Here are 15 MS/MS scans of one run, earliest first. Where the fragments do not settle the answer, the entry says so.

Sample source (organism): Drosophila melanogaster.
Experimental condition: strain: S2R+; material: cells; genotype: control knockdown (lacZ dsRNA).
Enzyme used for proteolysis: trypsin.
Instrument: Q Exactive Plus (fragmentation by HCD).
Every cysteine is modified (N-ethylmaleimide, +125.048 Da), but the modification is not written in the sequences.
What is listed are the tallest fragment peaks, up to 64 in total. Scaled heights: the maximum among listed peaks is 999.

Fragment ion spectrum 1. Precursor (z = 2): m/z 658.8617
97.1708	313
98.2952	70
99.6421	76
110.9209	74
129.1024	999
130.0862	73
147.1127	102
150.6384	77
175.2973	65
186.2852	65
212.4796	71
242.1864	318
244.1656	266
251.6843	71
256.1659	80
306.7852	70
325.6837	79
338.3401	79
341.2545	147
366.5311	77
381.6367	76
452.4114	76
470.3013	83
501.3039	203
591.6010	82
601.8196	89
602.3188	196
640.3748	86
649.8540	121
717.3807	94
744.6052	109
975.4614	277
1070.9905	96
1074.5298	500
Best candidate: LKVEESEPKEK as its M+1 isotope
Probability: 99%
Close rivals: none in contention
Theoretical neutral mass: 1314.7031 Da | Stretches of unproven order: S6-E7, P8-E10
Annotated peaks: 147.1127 = y(1); 501.3039 = y(4); 717.3807 = y(6); 975.4614 = y(8); 1074.5298 = y(9); 601.8196 = y(10)++; 242.1864 = b(2); 341.2545 = b(3); 470.3013 = b(4); 129.1024 = y(1)-H2O; 130.0862 = y(1)-NH3; 649.8540 = p-NH3++; 602.3188 = y(10)++ iso1

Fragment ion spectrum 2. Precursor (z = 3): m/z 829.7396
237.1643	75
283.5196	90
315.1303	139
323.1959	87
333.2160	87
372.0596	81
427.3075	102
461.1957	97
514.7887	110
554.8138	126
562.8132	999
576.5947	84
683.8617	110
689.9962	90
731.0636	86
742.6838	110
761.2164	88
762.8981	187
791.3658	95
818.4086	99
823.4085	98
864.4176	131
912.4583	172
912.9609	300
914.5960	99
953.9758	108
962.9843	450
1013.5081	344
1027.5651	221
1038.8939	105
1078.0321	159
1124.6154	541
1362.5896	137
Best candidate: SGTSQTTGNQGTGANPPANTAAAQKR as its M+1 isotope
Probability: 90%
Close rivals: none in contention
Theoretical neutral mass: 2485.1906 Da | Stretches of unproven order: S1-Q5, G8-Q10, G11-T12, G13-N15, P17-R26
Annotated peaks: 1027.5651 = y(10); 1124.6154 = y(11); 562.8132 = y(11)++; 683.8617 = y(14)++; 762.8981 = y(16)++; 912.4583 = y(19)++; 962.9843 = y(20)++; 1013.5081 = y(21)++; 461.1957 = b(5); 1362.5896 = b(15); 818.4086 = y(17)-NH3++; 953.9758 = y(20)-H2O++; 315.1303 = b(4)-H2O; 823.4085 = p-H2O+++; 912.9609 = y(19)++ iso1

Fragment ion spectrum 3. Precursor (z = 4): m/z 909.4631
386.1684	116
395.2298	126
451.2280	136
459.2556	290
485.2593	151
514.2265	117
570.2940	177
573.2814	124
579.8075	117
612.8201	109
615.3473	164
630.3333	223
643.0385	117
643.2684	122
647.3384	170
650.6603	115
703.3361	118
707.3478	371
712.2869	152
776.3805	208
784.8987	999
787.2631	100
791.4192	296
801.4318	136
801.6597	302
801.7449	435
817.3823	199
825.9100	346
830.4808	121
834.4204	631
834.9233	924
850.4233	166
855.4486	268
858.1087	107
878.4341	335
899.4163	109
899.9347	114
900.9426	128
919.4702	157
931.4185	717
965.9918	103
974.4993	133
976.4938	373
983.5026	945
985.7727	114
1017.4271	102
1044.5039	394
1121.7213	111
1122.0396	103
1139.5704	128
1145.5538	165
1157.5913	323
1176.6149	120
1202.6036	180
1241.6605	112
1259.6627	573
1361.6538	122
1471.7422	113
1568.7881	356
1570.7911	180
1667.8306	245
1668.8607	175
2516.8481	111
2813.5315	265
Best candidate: SKTNAIKENATTPPQQQQPPLSQTLNNNNDNVK as its M+2 isotope
Probability: 90%
Close rivals: none in contention
Theoretical neutral mass: 3631.8190 Da | Stretches of unproven order: S1-I6, K7-T11, P20-Q23, N28-K33
Annotated peaks: 703.3361 = y(6); 817.3823 = y(7); 931.4185 = y(8); 1044.5039 = y(9); 1145.5538 = y(10); 573.2814 = y(10)++; 1570.7911 = y(14); 1667.8306 = y(15); 834.4204 = y(15)++; 615.3473 = b(6); 579.8075 = b(11)++; 1259.6627 = b(12); 630.3333 = b(12)++; 485.2593 = b(14)+++; 791.4192 = b(15)++; 855.4486 = b(16)++; 919.4702 = b(17)++; 983.5026 = b(18)++; 825.9100 = y(15)-NH3++; 1241.6605 = b(12)-H2O; 974.4993 = b(18)-H2O++; 395.2298 = PPLS internal; 451.2280 = PPQQ internal; 707.3478 = PPQQQQ internal; 834.9233 = y(15)++ iso1

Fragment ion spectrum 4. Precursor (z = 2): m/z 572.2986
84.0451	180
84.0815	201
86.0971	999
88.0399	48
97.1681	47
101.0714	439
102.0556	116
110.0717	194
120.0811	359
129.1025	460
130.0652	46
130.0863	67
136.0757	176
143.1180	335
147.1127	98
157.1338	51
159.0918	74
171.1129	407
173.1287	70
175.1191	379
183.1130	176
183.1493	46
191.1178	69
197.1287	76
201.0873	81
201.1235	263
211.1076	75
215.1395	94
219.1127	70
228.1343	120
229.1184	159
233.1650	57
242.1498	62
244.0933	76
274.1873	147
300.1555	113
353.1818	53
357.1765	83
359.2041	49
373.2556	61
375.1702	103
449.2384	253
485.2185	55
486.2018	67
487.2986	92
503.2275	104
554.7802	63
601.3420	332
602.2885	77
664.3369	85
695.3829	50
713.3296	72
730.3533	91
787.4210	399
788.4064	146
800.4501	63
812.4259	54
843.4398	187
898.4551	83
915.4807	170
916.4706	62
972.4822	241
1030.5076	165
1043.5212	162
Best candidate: VAELQVQCK as its M+1 isotope
Probability: 99%
Close rivals: none in contention
Theoretical neutral mass: 1141.5801 Da | Stretches of unproven order: Q5-V6
Annotated peaks: 147.1127 = y(1); 375.1702 = y(2); 503.2275 = y(3); 730.3533 = y(5); 843.4398 = y(6); 972.4822 = y(7); 1043.5212 = y(8); 171.1129 = b(2); 300.1555 = b(3); 129.1025 = y(1)-H2O; 130.0863 = y(1)-NH3; 485.2185 = y(3)-H2O; 486.2018 = y(3)-NH3; 713.3296 = y(5)-NH3; 143.1180 = a(2); 84.0451 = Imm-E-H2O; 84.0815 = Imm-K-NH3; 86.0971 = Imm-L/I; 101.0714 = Imm-Q; 102.0556 = Imm-E

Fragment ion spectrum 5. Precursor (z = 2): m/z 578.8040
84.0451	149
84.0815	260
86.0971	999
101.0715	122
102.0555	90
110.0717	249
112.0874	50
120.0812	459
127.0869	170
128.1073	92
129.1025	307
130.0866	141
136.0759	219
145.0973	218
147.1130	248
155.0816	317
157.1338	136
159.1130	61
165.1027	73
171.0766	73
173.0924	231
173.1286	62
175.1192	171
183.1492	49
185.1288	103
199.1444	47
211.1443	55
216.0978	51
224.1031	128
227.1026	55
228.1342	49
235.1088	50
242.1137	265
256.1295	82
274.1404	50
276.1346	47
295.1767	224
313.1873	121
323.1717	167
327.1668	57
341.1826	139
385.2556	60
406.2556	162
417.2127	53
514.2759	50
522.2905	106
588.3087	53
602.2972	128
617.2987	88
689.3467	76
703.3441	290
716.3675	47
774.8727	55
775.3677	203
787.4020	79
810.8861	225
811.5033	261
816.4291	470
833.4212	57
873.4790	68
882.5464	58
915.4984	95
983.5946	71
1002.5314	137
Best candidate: [+26.0157]-AGSVLTCQVK
Probability: 85%
Close rivals: none in contention
Theoretical neutral mass: 1155.5958 Da | Precursor error: -2.0 ppm | Stretches of unproven order: A1-G2, C7-V9
Annotated peaks: 147.1130 = y(1); 602.2972 = y(4); 703.3441 = y(5); 816.4291 = y(6); 915.4984 = y(7); 1002.5314 = y(8); 155.0816 = b(2); 242.1137 = b(3); 341.1826 = b(4); 129.1025 = y(1)-H2O; 130.0866 = y(1)-NH3; 224.1031 = b(3)-H2O; 323.1717 = b(4)-H2O; 127.0869 = a(2); 313.1873 = a(4); 84.0451 = Imm-Q-NH3; 84.0815 = Imm-K-NH3; 86.0971 = Imm-L/I; 101.0715 = Imm-Q

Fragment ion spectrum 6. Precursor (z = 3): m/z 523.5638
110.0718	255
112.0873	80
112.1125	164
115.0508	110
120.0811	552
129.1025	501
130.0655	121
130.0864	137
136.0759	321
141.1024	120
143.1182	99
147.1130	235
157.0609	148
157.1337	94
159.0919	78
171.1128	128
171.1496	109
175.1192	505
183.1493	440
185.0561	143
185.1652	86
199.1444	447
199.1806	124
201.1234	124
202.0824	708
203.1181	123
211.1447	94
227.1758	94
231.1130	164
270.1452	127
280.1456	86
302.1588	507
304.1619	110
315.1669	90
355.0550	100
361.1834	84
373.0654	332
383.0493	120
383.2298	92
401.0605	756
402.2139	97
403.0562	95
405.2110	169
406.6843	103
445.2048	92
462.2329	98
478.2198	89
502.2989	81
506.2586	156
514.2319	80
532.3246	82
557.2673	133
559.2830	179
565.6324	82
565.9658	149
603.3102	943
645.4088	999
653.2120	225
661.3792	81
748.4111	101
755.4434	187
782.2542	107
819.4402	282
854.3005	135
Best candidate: SNLLDGEAIPTTER + an iron(III) ion in place of three protons (+52.911 Da) (site open)
Probability: 90%
Close rivals: none in contention
Annotated peaks: 175.1192 = y(1); 304.1619 = y(2); 405.2110 = y(3); 506.2586 = y(4); 603.3102 = y(5); 302.1588 = y(5)++; 202.0824 = b(2); 315.1669 = b(3); 653.2120 = b(6); 782.2542 = b(7); 185.0561 = b(2)-NH3; 383.2298 = AIPT internal; 112.0873 = Imm-R-NH3

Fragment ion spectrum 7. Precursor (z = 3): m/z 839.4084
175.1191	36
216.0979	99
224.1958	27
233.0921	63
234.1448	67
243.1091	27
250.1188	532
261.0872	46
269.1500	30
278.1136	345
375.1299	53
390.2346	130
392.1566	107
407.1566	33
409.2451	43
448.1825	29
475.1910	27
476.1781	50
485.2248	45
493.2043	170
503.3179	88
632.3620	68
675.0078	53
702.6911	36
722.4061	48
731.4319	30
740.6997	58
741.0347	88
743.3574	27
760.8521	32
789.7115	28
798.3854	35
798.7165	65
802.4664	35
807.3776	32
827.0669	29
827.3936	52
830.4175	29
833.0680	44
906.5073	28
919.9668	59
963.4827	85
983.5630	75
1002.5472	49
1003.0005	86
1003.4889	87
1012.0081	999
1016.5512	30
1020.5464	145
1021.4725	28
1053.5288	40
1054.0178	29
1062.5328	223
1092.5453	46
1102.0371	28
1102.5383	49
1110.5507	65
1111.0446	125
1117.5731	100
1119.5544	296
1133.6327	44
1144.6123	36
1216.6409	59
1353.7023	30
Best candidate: NYNTPSGSNLNHVDAEAVEIGVSK as its M+1 isotope
Probability: 99%
Close rivals: none in contention
Theoretical neutral mass: 2514.1987 Da | Stretches of unproven order: N1-Y2, G7-N11, A15-E16, G21-V22, S23-K24
Annotated peaks: 234.1448 = y(2); 390.2346 = y(4); 503.3179 = y(5); 632.3620 = y(6); 731.4319 = y(7); 802.4664 = y(8); 1002.5472 = y(10); 1117.5731 = y(11); 1216.6409 = y(12); 1353.7023 = y(13); 919.9668 = y(18)++; 963.4827 = y(19)++; 1012.0081 = y(20)++; 1062.5328 = y(21)++; 1119.5544 = y(22)++; 278.1136 = b(2); 392.1566 = b(3); 493.2043 = b(4); 1003.0005 = y(20)-H2O++; 1003.4889 = y(20)-NH3++; 1053.5288 = y(21)-H2O++; 1054.0178 = y(21)-NH3++; 1110.5507 = y(22)-H2O++; 1111.0446 = y(22)-NH3++; 261.0872 = b(2)-NH3; 375.1299 = b(3)-NH3; 475.1910 = b(4)-H2O; 476.1781 = b(4)-NH3; 250.1188 = a(2); 833.0680 = p-H2O+++; 216.0979 = NT internal

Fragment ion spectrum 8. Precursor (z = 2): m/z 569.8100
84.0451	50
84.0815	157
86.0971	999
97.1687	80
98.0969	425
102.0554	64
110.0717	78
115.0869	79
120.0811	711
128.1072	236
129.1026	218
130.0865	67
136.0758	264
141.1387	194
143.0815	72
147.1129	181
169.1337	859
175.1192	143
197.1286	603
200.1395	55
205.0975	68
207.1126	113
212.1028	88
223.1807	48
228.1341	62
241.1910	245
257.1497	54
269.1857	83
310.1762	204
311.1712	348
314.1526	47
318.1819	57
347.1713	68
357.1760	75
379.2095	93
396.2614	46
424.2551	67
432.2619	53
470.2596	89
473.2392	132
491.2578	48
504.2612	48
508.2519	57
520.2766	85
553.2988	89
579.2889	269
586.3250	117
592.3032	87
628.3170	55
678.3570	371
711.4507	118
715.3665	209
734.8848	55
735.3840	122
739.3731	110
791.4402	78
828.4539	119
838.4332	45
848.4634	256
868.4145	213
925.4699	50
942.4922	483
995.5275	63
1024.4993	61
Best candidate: [+26.0157]-VANIELYYK
Probability: 75%
Close rivals: none in contention
Annotated peaks: 147.1129 = y(1); 310.1762 = y(2); 473.2392 = y(3); 586.3250 = y(4); 715.3665 = y(5); 828.4539 = y(6); 942.4922 = y(7); 197.1286 = b(2); 311.1712 = b(3); 424.2551 = b(4); 553.2988 = b(5); 129.1026 = y(1)-H2O; 130.0865 = y(1)-NH3; 925.4699 = y(7)-NH3; 995.5275 = y(8)-H2O; 98.0969 = a(1); 169.1337 = a(2); 396.2614 = a(4); 200.1395 = NI-CO internal; 228.1341 = NI internal; 357.1760 = NIE internal; 470.2596 = NIEL internal; 84.0451 = Imm-E-H2O; 84.0815 = Imm-K-NH3; 86.0971 = Imm-L/I; 102.0554 = Imm-E; 136.0758 = Imm-Y

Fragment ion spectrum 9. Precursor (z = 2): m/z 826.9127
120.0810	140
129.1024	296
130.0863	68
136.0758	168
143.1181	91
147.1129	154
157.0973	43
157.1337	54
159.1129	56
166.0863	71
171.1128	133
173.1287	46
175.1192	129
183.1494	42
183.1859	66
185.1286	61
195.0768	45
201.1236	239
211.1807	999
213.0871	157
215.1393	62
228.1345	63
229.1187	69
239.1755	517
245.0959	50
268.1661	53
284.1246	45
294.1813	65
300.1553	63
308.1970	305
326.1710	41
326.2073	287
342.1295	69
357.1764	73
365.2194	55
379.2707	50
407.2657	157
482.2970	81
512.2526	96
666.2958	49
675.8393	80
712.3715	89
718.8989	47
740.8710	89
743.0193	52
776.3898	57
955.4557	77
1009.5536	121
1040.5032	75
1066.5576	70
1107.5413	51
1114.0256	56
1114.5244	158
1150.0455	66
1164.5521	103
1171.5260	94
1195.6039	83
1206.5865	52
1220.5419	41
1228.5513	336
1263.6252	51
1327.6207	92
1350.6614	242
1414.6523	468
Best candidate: [+26.0157]-IVSVGSENESIM[+15.9949]AFK
Probability: 75%
Close rivals: none in contention
Annotated peaks: 147.1129 = y(1); 294.1813 = y(2); 365.2194 = y(3); 512.2526 = y(4); 712.3715 = y(6); 955.4557 = y(8); 1171.5260 = y(10); 1228.5513 = y(11); 1327.6207 = y(12); 1414.6523 = y(13); 239.1755 = b(2); 326.2073 = b(3); 482.2970 = b(5); 129.1024 = y(1)-H2O; 130.0863 = y(1)-NH3; 1164.5521 = y(11)-CH4SO; 1263.6252 = y(12)-CH4SO; 1350.6614 = y(13)-CH4SO; 308.1970 = b(3)-H2O; 407.2657 = b(4)-H2O; 211.1807 = a(2); 157.0973 = VG internal; 173.1287 = SI-CO internal; 201.1236 = SI internal; 120.0810 = Imm-F

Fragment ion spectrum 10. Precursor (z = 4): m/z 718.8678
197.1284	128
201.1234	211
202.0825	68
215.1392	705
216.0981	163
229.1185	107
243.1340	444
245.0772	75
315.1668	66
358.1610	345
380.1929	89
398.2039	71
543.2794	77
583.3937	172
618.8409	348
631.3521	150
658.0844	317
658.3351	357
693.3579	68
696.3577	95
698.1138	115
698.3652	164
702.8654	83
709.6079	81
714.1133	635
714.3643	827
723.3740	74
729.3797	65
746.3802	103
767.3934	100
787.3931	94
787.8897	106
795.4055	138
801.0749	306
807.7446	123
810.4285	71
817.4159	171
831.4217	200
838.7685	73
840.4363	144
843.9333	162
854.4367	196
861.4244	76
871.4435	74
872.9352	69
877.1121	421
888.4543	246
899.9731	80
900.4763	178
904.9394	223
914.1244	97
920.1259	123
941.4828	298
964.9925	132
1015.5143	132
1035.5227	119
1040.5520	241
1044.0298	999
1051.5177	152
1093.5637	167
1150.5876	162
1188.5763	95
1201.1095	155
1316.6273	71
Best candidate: IEDITNVGTELIEKQHYAADQINTR as its M+1 isotope
Probability: 99%
Close rivals: none in contention
Theoretical neutral mass: 2870.4410 Da | Stretches of unproven order: E13-K14, Q21-R25
Annotated peaks: 631.3521 = y(5); 746.3802 = y(6); 817.4159 = y(7); 888.4543 = y(8); 1051.5177 = y(9); 1188.5763 = y(10); 1316.6273 = y(11); 787.3931 = y(13)++; 843.9333 = y(14)++; 900.4763 = y(15)++; 964.9925 = y(16)++; 1015.5143 = y(17)++; 1044.0298 = y(18)++; 696.3577 = y(18)+++; 1093.5637 = y(19)++; 729.3797 = y(19)+++; 1150.5876 = y(20)++; 767.3934 = y(20)+++; 1201.1095 = y(21)++; 801.0749 = y(21)+++; 838.7685 = y(22)+++; 877.1121 = y(23)+++; 658.0844 = y(23)++++; 920.1259 = y(24)+++; 243.1340 = b(2); 358.1610 = b(3); 1035.5227 = y(18)-NH3++; 215.1392 = a(2); 714.1133 = p-H2O++++; 714.3643 = p-NH3++++; 201.1234 = DI-CO internal; 216.0981 = TN internal; 229.1185 = DI internal; 245.0772 = ED internal; 315.1668 = TNV internal; 658.3351 = y(23)++++ iso1; 787.8897 = y(13)++ iso1

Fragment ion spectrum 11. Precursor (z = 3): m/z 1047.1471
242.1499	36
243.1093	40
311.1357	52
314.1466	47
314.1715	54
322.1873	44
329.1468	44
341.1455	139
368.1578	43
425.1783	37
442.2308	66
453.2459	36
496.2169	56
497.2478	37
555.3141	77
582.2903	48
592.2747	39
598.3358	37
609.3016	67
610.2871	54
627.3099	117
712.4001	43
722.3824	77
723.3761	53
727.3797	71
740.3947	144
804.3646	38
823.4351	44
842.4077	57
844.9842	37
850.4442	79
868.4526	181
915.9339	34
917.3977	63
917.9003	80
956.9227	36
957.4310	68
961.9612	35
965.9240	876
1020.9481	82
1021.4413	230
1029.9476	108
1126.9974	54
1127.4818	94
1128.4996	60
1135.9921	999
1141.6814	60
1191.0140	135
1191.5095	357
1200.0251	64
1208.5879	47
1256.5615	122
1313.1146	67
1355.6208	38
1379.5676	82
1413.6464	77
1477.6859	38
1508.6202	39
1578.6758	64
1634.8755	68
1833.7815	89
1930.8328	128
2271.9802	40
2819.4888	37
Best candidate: GQGAAELLQPDQPPGTAQGCHDDELYFR as its M+1 isotope
Probability: 99%
Close rivals: none in contention
Theoretical neutral mass: 3137.4149 Da | Stretches of unproven order: G1-G3, A5-E6, P10-D11, P14-T16, A17-Q18, G19-H21, L25-Y26, F27-R28
Annotated peaks: 322.1873 = y(2); 598.3358 = y(4); 727.3797 = y(5); 842.4077 = y(6); 957.4310 = y(7); 1379.5676 = y(10); 1578.6758 = y(12); 1833.7815 = y(15); 917.3977 = y(15)++; 1930.8328 = y(16); 965.9240 = y(16)++; 1029.9476 = y(17)++; 1135.9921 = y(19)++; 1200.0251 = y(20)++; 1256.5615 = y(21)++; 1313.1146 = y(22)++; 243.1093 = b(3); 314.1466 = b(4); 627.3099 = b(7); 740.3947 = b(8); 868.4526 = b(9); 1208.5879 = b(12); 956.9227 = y(16)-H2O++; 1020.9481 = y(17)-H2O++; 1021.4413 = y(17)-NH3++; 1126.9974 = y(19)-H2O++; 1127.4818 = y(19)-NH3++; 1191.0140 = y(20)-H2O++; 1191.5095 = y(20)-NH3++; 368.1578 = b(5)-NH3; 496.2169 = b(6)-H2O; 609.3016 = b(7)-H2O; 610.2871 = b(7)-NH3; 722.3824 = b(8)-H2O; 850.4442 = b(9)-H2O; 712.4001 = a(8); 242.1499 = LQ internal; 314.1715 = AEL internal; 329.1468 = GAAE internal; 341.1455 = QPD internal; 592.2747 = PDQPPG internal; 917.9003 = y(15)++ iso1

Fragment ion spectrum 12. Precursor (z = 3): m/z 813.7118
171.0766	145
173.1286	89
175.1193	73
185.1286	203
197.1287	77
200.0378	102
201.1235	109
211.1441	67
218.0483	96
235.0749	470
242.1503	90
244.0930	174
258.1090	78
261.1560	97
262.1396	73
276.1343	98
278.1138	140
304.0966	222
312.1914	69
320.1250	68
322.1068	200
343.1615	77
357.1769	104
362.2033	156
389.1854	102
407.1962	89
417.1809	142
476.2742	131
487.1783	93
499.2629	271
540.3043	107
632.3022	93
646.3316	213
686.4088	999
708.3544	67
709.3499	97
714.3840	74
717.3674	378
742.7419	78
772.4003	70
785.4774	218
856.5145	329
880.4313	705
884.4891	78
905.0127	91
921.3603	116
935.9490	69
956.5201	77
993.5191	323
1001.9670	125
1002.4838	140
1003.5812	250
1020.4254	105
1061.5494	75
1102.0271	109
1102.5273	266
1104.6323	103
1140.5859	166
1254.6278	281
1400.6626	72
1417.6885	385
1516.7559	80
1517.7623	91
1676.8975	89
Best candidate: SM[+15.9949]SIDQNEVYNFLYAFHTNK as its M+2 isotope
Probability: 99%
Close rivals: none in contention
Theoretical neutral mass: 2436.1056 Da | Stretches of unproven order: S1-M2, D5-E8, N19-K20
Annotated peaks: 261.1560 = y(2); 362.2033 = y(3); 499.2629 = y(4); 646.3316 = y(5); 717.3674 = y(6); 880.4313 = y(7); 993.5191 = y(8); 1140.5859 = y(9); 1254.6278 = y(10); 1417.6885 = y(11); 709.3499 = y(11)++; 1516.7559 = y(12); 1001.9670 = y(16)++; 1102.0271 = y(18)++; 235.0749 = b(2); 322.1068 = b(3); 921.3603 = b(8); 1020.4254 = b(9); 1400.6626 = y(11)-NH3; 935.9490 = y(15)-NH3++; 171.0766 = b(2)-CH4SO; 258.1090 = b(3)-CH4SO; 304.0966 = b(3)-H2O; 417.1809 = b(4)-H2O; 173.1286 = SI-CO internal; 201.1235 = SI internal; 244.0930 = DQ internal; 278.1138 = YN internal; 343.1615 = NEV internal; 357.1769 = IDQ internal; 487.1783 = DQNE internal; 1102.5273 = y(18)++ iso1; 1517.7623 = y(12) iso1

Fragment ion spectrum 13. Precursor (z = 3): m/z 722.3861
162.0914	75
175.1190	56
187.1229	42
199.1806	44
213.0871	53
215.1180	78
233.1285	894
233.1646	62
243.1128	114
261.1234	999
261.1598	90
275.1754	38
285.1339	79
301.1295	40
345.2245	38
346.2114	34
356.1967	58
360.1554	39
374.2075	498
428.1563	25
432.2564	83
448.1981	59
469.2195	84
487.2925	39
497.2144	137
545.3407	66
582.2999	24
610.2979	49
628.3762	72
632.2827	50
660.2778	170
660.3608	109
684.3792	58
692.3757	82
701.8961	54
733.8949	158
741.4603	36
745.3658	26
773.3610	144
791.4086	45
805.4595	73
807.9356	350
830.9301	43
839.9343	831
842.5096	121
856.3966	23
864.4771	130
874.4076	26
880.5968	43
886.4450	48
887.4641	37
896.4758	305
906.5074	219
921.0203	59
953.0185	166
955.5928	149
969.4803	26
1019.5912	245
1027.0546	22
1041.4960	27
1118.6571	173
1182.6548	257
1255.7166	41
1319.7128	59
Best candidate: [+42.0106]-AFLLPDFHYITLM[+15.9949]ISGIR
Probability: 85%
Close rivals: none in contention
Theoretical neutral mass: 2164.1391 Da | Precursor error: -1.2 ppm | Stretches of unproven order: A1-F2, G16-I17
Annotated peaks: 175.1190 = y(1); 345.2245 = y(3); 432.2564 = y(4); 545.3407 = y(5); 692.3757 = y(6); 805.4595 = y(7); 906.5074 = y(8); 1019.5912 = y(9); 1182.6548 = y(10); 1319.7128 = y(11); 660.3608 = y(11)++; 733.8949 = y(12)++; 791.4086 = y(13)++; 839.9343 = y(14)++; 896.4758 = y(15)++; 953.0185 = y(16)++; 261.1234 = b(2); 374.2075 = b(3); 487.2925 = b(4); 628.3762 = y(6)-CH4SO; 741.4603 = y(7)-CH4SO; 842.5096 = y(8)-CH4SO; 955.5928 = y(9)-CH4SO; 1118.6571 = y(10)-CH4SO; 1255.7166 = y(11)-CH4SO; 701.8961 = y(12)-CH4SO++; 807.9356 = y(14)-CH4SO++; 830.9301 = y(14)-H2O++; 864.4771 = y(15)-CH4SO++; 887.4641 = y(15)-H2O++; 921.0203 = y(16)-CH4SO++; 243.1128 = b(2)-H2O; 356.1967 = b(3)-H2O; 233.1285 = a(2); 346.2114 = a(3); 213.0871 = PD internal; 233.1646 = FL-CO internal; 261.1598 = FL internal; 285.1339 = FH internal; 301.1295 = HY internal; 360.1554 = PDF internal; 448.1981 = FHY internal; 497.2144 = PDFH internal; 660.2778 = PDFHY internal; 773.3610 = PDFHYI internal

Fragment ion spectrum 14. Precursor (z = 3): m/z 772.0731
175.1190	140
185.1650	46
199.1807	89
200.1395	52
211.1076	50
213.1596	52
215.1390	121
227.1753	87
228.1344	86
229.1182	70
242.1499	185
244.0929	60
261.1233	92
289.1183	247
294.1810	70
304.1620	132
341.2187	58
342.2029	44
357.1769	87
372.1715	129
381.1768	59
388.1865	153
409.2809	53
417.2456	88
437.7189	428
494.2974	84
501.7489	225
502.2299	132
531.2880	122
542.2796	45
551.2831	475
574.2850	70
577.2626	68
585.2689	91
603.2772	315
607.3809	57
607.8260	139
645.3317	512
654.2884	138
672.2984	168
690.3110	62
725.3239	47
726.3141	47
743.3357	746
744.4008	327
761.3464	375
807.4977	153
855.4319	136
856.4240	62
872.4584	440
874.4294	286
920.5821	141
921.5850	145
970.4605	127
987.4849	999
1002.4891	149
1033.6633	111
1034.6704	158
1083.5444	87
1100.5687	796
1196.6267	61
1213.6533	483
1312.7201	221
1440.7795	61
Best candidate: [+26.0157]-FDVNTSAIQVLIDQVNNLER
Probability: 45%
Close rivals: none in contention
Annotated peaks: 175.1190 = y(1); 304.1620 = y(2); 417.2456 = y(3); 531.2880 = y(4); 645.3317 = y(5); 744.4008 = y(6); 872.4584 = y(7); 987.4849 = y(8); 1100.5687 = y(9); 1213.6533 = y(10); 1312.7201 = y(11); 1440.7795 = y(12); 289.1183 = b(2); 388.1865 = b(3); 502.2299 = b(4); 603.2772 = b(5); 690.3110 = b(6); 761.3464 = b(7); 874.4294 = b(8); 1002.4891 = b(9); 855.4319 = y(7)-NH3; 970.4605 = y(8)-NH3; 542.2796 = y(9)-NH3++; 585.2689 = b(5)-H2O; 672.2984 = b(6)-H2O; 743.3357 = b(7)-H2O; 856.4240 = b(8)-H2O; 1083.5444 = b(10)-H2O; 1196.6267 = b(11)-H2O; 261.1233 = a(2); 185.1650 = VL-CO internal; 199.1807 = LI-CO internal; 200.1395 = QV-CO internal; 213.1596 = VL internal; 227.1753 = LI internal; 228.1344 = QV internal; 229.1182 = ID internal; 242.1499 = IQ internal; 244.0929 = DQ internal; 341.2187 = IQV internal; 342.2029 = LID internal; 357.1769 = IDQ internal

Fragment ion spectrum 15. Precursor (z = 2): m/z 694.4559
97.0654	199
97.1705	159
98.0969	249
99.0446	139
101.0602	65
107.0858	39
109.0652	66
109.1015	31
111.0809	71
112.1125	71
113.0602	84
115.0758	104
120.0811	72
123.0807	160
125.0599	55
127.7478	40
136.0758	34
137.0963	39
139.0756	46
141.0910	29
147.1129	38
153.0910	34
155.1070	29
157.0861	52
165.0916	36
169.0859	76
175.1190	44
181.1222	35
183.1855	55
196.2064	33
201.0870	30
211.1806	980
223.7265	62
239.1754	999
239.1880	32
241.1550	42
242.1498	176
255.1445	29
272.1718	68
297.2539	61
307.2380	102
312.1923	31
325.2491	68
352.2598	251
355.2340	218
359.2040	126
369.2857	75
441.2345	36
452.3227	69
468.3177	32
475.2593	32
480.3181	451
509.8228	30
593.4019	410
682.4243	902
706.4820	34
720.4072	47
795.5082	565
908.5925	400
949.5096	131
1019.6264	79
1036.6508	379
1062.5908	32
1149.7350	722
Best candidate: [+26.0157]-LVLQLLPLLSPR
Probability: 90%
Close rivals: none in contention
Theoretical neutral mass: 1386.8963 Da | Precursor error: +0.7 ppm | Stretches of unproven order: L1-V2, P7-L9
Annotated peaks: 175.1190 = y(1); 272.1718 = y(2); 359.2040 = y(3); 682.4243 = y(6); 795.5082 = y(7); 908.5925 = y(8); 1036.6508 = y(9); 1149.7350 = y(10); 239.1754 = b(2); 352.2598 = b(3); 480.3181 = b(4); 593.4019 = b(5); 706.4820 = b(6); 255.1445 = y(2)-NH3; 1019.6264 = y(9)-NH3; 509.8228 = y(9)-H2O++; 112.1125 = a(1); 211.1806 = a(2); 452.3227 = a(4); 242.1498 = LQ internal; 355.2340 = LQL internal; 468.3177 = LQLL internal